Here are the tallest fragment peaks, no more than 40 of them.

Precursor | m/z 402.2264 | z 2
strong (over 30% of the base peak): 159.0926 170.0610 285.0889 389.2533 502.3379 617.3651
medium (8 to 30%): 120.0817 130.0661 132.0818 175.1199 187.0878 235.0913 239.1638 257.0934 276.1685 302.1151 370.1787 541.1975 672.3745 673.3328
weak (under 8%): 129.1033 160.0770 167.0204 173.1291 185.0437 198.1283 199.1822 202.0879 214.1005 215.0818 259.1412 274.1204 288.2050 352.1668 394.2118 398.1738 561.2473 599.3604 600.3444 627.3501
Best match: WDIITR (confidence 0.80) / WDLITR (confidence 0.20)
The sequence fits with Ile and with Leu.
Labelled peaks for the leading candidate: immonium W 159.09, y1 175.12, y2-17 259.14, a2 274.12, y2 276.17, b2 302.12, y3 389.25, y4 502.34, y5-18 599.36, y5-17 600.34, y5 617.37

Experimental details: Sample: Homo sapiens. Protein cleavage by trypsin. Peptide fragmentation: HCD.